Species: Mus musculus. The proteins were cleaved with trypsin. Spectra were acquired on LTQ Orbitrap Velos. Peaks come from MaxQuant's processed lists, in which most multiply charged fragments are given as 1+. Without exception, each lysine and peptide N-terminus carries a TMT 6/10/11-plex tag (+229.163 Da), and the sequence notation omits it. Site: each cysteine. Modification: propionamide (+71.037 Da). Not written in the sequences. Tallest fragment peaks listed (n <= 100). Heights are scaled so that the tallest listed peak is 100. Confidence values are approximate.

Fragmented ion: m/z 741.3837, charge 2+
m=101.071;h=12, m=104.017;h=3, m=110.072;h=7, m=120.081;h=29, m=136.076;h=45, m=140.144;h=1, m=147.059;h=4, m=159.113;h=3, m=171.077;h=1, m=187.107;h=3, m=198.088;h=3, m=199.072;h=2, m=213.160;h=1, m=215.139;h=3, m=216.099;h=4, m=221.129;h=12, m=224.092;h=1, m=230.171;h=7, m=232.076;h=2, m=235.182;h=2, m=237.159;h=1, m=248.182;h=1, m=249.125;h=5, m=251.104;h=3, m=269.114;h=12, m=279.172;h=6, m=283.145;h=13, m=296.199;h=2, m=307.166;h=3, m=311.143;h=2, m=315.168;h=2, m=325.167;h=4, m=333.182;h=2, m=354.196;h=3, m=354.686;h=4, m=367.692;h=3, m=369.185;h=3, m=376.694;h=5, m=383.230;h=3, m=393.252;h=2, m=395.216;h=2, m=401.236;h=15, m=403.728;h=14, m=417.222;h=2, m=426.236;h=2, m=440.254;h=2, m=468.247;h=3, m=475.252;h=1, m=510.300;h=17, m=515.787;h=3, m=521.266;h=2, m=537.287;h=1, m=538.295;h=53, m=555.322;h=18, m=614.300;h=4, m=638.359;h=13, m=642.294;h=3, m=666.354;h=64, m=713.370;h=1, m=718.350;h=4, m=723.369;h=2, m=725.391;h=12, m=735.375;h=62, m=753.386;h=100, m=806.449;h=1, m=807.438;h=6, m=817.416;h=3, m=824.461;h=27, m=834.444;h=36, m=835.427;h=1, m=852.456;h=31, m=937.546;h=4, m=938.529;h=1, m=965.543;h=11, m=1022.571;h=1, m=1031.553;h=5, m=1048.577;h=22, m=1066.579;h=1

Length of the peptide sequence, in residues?
11 residues.

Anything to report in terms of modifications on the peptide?
The answer is no.

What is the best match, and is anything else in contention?
GNHQSVLTFYS (very strong, 99%)

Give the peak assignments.
269.114 = y2; 401.236 = b2; 538.295 = b3; 666.354 = b4; 753.386 = b5; 852.456 = b6; 965.543 = b7; 1066.579 = b8; 251.104 = y2-H2O; 521.266 = b3-NH3; 735.375 = b5-H2O; 834.444 = b6-H2O; 835.427 = b6-NH3; 1048.577 = b8-H2O; 510.300 = a3; 638.359 = a4; 725.391 = a5; 824.461 = a6; 937.546 = a7; 159.113 = internal-SV-CO; 187.107 = internal-SV; 198.088 = internal-QS-H2O; 213.160 = internal-VL; 215.139 = internal-LT; 216.099 = internal-QS; 221.129 = internal-TF-CO; 249.125 = internal-TF; 283.145 = internal-FY-CO; 311.143 = internal-FY; 315.168 = internal-QSV; 101.071 = immonium Q; 110.072 = immonium H; 120.081 = immonium F; 136.076 = immonium Y; 230.171 = intact tag

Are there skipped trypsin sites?
There are none.